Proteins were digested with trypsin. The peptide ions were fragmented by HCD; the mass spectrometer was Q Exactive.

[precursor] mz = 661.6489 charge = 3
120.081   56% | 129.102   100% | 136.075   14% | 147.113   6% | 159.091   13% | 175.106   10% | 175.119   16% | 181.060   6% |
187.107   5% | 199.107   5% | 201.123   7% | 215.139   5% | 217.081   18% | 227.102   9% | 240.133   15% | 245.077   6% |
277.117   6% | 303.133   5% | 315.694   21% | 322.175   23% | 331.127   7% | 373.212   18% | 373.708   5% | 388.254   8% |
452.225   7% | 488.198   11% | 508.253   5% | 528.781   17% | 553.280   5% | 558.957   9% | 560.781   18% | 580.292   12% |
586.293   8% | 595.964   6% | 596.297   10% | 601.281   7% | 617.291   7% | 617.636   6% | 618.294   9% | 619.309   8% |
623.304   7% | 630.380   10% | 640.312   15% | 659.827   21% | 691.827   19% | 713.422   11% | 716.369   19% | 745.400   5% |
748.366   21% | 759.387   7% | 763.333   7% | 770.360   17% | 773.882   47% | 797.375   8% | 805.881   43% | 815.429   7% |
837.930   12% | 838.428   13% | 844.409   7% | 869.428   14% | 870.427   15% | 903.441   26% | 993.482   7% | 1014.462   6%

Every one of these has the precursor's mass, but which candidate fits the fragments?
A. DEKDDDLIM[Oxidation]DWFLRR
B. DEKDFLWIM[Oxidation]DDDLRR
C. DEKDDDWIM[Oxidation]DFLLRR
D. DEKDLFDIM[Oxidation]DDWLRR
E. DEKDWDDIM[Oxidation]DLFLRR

D fits best. The matched b and y ions number 5 for A, 6 for B, 5 for C, 12 for D and 5 for E.

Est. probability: 99%
Fragment matches: F immonium = 120.081; W immonium = 159.091; y1 = 175.119; a2 = 217.081; b2 = 245.077; y4 2+ = 315.694; y5 2+ = 373.212; b4 = 488.198; y8-CH4SO 2+ = 528.781; y8 2+ = 560.781; y13 3+ = 580.292; y9-CH4SO 2+ = 586.293; b5 = 601.281; y9 2+ = 618.294; y14 3+ = 623.304; y4 = 630.380; precursor-CH4SO 3+ = 640.312; y10-CH4SO 2+ = 659.827; y10 2+ = 691.827; y5 = 745.400; y12-CH4SO 2+ = 773.882; y12-NH3 2+ = 797.375; y12 2+ = 805.881